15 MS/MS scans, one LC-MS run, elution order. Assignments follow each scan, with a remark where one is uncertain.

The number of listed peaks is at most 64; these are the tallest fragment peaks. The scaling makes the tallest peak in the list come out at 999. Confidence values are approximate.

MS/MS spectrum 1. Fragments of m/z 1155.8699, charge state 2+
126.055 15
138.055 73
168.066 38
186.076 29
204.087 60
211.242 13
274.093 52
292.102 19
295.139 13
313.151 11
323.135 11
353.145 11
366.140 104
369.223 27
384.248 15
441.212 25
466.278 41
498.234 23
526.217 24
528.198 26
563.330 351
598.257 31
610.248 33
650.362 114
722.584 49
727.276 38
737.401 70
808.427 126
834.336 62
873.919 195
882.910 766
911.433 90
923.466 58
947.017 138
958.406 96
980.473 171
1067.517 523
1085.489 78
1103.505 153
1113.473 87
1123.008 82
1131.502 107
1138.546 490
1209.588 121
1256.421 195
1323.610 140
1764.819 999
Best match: unassigned
Precursor neutral mass: 2309.725 Da

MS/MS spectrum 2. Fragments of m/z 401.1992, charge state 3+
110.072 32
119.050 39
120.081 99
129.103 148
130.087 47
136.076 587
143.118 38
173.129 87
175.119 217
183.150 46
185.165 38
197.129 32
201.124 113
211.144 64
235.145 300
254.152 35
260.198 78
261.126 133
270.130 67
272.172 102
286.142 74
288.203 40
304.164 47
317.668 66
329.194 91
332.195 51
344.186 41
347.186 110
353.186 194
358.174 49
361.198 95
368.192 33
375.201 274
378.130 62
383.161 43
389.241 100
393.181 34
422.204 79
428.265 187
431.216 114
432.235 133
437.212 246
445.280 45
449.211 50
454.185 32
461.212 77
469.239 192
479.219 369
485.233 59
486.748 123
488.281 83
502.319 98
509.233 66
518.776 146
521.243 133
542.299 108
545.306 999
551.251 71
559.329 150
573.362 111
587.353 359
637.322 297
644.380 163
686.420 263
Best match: none found
Precursor neutral mass: 1200.576 Da

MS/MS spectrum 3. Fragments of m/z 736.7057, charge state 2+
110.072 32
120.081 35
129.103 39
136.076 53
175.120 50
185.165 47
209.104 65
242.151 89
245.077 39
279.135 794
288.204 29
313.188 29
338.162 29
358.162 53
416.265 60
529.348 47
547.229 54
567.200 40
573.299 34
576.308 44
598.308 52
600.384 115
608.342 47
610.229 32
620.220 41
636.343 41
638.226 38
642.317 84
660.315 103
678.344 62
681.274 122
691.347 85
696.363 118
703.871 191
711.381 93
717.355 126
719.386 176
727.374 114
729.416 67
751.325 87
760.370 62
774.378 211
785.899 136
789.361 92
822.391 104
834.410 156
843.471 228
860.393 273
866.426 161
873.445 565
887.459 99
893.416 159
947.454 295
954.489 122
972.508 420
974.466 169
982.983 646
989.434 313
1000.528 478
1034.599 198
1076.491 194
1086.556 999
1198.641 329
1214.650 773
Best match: no confident match
Precursor neutral mass: 1471.397 Da

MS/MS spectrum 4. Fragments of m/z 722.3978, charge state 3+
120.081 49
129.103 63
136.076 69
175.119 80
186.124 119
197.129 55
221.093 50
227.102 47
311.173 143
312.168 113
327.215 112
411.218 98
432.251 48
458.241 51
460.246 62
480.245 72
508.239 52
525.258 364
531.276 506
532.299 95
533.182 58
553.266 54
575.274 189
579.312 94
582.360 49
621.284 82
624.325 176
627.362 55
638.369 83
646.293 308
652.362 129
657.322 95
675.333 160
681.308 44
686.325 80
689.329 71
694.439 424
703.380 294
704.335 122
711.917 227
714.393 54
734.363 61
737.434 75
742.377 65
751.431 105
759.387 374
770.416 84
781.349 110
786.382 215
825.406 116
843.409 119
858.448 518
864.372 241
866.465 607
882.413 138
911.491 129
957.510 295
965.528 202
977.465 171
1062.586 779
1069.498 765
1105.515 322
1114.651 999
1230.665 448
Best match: unidentified
Precursor neutral mass: 2164.172 Da
Part of the spectrum fits: NVPAPVDVYTIQK (2+), giving 311.17 [b3], 652.36 [y5], 751.43 [y6], 866.47 [y7], 965.53 [y8], 1062.59 [y9], 1230.67 [y11]

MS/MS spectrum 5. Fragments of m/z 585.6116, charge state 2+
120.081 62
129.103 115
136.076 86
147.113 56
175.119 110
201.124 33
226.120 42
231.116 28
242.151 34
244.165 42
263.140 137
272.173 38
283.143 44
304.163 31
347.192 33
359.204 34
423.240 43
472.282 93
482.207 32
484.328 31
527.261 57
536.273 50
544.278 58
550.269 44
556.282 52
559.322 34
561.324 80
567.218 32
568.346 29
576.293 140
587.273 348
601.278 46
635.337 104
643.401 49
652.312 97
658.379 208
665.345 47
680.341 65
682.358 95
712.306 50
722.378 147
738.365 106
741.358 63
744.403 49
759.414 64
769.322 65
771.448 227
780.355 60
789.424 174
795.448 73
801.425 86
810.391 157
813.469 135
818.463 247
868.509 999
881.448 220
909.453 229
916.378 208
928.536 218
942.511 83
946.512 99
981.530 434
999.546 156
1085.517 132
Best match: no reliable match
Precursor neutral mass: 1169.209 Da

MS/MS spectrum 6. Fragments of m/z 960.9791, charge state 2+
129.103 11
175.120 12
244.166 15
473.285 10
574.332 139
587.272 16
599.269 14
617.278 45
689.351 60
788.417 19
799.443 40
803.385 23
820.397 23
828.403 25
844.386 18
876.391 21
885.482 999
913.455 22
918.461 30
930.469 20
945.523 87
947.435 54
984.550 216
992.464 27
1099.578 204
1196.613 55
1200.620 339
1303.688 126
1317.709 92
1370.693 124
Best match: unidentified
Precursor neutral mass: 1919.944 Da
Part of the spectrum fits: GLLSDSM(ox)TDVPVDTGVAAR (2+), giving 175.12 [y1], 473.29 [y5], 574.33 [y6], 885.48 [y9], 984.55 [y10], 1099.58 [y11], 1200.62 [y12]

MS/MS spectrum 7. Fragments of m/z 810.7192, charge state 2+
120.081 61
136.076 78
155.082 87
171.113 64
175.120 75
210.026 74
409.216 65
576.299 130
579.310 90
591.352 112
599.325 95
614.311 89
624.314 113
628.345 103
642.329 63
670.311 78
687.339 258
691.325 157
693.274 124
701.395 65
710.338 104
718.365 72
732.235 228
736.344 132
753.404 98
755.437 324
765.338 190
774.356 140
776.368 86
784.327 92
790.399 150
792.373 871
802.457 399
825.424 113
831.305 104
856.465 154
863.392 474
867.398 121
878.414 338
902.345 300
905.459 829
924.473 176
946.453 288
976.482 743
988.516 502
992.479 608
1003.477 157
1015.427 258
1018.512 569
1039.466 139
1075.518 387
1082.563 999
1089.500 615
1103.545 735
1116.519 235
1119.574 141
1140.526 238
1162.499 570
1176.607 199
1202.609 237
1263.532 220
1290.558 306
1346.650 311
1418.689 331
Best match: none found
Precursor neutral mass: 1619.424 Da

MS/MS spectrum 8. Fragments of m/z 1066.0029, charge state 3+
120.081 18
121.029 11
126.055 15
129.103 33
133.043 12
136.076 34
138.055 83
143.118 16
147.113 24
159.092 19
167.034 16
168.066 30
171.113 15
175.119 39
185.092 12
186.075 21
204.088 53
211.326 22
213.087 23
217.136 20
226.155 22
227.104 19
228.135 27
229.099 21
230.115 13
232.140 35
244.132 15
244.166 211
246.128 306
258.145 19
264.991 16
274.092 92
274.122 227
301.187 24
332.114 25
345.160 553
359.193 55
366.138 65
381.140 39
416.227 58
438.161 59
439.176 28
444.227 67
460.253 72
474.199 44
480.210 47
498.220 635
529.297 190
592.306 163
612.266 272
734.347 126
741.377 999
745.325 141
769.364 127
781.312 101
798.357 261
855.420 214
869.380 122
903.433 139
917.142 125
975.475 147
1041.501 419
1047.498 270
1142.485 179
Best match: not identified
Precursor neutral mass: 3194.987 Da
Part of the spectrum fits: C(cam)IAVGESDGSIWNPDGIDPK (2+), giving 147.11 [y1], 244.17 [y2], 274.12 [b2], 345.16 [b3], 359.19 [y3], 444.23 [b4], 529.30 [y5], 741.38 [y7], 855.42 [y8], 1041.50 [y9]

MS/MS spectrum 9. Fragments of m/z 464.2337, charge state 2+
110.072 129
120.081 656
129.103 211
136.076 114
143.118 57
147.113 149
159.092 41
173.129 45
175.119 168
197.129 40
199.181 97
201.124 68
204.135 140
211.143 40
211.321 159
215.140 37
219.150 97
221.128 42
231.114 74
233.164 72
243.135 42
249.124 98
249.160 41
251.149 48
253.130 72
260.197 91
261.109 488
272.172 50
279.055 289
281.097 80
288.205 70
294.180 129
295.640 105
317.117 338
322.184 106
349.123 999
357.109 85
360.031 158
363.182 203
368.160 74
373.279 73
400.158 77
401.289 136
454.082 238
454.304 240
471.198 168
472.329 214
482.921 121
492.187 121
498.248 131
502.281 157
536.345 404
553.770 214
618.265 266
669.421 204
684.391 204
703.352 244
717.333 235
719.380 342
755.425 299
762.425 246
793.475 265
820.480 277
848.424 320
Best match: none found
Precursor neutral mass: 926.453 Da

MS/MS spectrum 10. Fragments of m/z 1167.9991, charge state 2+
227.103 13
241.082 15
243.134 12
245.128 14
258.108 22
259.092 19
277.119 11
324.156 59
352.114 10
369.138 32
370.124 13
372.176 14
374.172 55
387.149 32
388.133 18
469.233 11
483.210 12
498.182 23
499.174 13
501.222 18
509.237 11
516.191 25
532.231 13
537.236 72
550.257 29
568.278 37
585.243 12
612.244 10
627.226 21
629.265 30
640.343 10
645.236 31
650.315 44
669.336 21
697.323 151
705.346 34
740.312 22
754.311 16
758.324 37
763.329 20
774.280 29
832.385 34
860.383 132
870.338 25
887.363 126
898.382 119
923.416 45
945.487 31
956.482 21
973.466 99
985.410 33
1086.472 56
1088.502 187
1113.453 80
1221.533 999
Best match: not identified
Precursor neutral mass: 2333.984 Da

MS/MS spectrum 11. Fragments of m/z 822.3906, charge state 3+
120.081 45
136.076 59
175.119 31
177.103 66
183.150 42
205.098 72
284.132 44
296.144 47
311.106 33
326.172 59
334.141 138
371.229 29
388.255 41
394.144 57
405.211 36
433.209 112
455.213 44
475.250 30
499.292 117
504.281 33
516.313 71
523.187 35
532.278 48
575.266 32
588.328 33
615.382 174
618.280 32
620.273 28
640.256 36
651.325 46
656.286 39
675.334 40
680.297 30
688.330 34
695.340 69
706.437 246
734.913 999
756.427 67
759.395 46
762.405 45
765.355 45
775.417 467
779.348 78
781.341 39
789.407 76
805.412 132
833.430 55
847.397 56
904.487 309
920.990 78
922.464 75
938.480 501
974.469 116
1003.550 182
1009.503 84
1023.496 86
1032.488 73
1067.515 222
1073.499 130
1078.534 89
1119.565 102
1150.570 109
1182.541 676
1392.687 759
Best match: not identified
Precursor neutral mass: 2464.150 Da

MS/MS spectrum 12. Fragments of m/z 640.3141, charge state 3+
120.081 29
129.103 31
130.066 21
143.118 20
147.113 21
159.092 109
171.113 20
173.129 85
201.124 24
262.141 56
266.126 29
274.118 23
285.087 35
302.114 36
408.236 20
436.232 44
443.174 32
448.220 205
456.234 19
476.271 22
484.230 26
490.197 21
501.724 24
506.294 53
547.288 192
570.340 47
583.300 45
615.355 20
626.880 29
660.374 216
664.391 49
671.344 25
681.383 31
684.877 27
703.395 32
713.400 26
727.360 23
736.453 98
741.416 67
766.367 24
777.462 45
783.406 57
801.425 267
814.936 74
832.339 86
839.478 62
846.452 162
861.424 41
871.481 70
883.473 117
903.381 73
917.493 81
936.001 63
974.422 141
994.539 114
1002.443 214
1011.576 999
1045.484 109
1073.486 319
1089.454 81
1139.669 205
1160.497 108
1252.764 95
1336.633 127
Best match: none found
Precursor neutral mass: 1917.920 Da

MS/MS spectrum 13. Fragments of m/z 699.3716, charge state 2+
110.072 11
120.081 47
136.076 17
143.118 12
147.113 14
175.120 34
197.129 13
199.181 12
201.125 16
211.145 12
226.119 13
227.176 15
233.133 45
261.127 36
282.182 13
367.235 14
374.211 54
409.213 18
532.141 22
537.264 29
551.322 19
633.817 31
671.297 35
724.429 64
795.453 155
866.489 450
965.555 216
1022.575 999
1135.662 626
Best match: no confident match
Precursor neutral mass: 1396.729 Da

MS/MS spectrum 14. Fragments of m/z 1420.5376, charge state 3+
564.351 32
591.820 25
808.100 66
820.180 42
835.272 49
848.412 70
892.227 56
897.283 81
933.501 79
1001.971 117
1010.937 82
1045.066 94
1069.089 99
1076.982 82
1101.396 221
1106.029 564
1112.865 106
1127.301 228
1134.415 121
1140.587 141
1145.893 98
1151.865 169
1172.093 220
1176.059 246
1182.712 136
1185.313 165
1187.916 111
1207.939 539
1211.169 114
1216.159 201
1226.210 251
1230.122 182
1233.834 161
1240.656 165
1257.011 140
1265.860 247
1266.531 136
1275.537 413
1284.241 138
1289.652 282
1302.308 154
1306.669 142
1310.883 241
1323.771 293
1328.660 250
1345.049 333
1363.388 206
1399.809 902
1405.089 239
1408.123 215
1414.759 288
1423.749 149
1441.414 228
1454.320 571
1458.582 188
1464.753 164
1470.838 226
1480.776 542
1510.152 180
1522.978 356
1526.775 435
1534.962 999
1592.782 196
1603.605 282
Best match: not identified
Precursor neutral mass: 4258.591 Da

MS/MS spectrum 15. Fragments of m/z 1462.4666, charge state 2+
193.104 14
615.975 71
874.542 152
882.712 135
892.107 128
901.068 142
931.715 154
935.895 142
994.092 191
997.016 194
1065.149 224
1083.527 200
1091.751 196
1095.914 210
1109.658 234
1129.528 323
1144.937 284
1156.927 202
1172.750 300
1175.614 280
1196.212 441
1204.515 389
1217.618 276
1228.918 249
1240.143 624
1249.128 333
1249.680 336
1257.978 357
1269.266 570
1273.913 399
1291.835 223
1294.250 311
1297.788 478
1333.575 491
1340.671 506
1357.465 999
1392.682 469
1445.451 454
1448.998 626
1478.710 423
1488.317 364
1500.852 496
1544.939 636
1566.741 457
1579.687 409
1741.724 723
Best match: no reliable match
Precursor neutral mass: 2922.919 Da

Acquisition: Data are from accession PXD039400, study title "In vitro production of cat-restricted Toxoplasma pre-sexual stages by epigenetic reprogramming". The study covers Homo sapiens and Toxoplasma gondii RH. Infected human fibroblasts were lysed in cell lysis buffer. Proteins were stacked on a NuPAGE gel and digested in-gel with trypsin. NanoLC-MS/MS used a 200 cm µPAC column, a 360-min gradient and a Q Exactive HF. Experimental condition: strain: RH AP2XII-1 mAID / AP2XI-2 mAID; material: infected human foreskin fibroblast cells; genotype: AP2XII-1 and AP2XI-2 conditional double knockdown (auxin-inducible degron); treatment: indole-3-acetic acid (AP2 depletion); time: 48 h; medium: DMEM with 10% fetal bovine serum. Digestion of the proteins employed trypsin. Spectra were acquired on Q Exactive HF.